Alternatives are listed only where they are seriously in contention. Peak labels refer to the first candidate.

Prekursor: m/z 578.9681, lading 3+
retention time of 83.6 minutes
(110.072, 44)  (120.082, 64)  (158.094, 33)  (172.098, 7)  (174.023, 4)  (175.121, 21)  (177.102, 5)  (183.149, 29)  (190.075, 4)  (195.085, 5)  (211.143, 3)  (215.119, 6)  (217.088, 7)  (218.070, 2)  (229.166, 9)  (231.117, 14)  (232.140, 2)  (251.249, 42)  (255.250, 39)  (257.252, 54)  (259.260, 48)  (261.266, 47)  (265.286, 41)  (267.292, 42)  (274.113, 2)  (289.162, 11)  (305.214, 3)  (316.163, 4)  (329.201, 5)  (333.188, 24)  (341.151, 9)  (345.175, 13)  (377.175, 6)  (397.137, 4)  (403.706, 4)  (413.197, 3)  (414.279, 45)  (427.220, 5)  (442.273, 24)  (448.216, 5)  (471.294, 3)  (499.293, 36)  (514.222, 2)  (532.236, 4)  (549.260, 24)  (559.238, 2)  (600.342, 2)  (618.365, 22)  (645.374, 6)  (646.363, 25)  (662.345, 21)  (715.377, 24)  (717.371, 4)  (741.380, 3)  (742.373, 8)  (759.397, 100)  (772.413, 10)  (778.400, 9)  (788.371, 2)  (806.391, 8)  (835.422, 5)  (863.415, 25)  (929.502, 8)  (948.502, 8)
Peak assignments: y1 (175.121), y2 (232.140), y3 (333.188), y4 (448.216), y5 (549.260), y6 (662.345), y7 (759.397), y9 (929.502), b1 (442.273), b2 (499.293), b3 (646.363), b4 (806.391), b4^2 (403.706), b5 (863.415), y1-NH3 (158.094), y3-NH3 (316.163), y5-NH3 (532.236), y7-H2O (741.380), y7-NH3 (742.373), a1 (414.279), a2 (471.294), a3 (618.365), a4 (778.400), a5 (835.422), internal-IP-CO (183.149), internal-IP (211.143), internal-PITD (427.220), immonium H (110.072), immonium F (120.082), whole tag (305.214)
Peptide: [TMTpro]-HGFC[Carbamidomethyl]GIPITDTGR
Est. probability: 0.99
Elemental formula: C69[13C]7H120N20[15N]2O22S; Bond coverage: 12 of 12; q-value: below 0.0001; Precursor neutral mass: 1733.882 Da; Order not fixed by the main ion series: none

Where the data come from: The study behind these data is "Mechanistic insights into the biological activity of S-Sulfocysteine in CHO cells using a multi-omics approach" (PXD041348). The sample was taken from Cricetulus griseus. Sample conditions: run type: fraction series; strain: CHO-K1 GS; material: cells; extract: tryptic peptides, high pH reversed-phase fraction; fraction: fraction 3. Protease: trypsin. Data were collected on timsTOF Pro.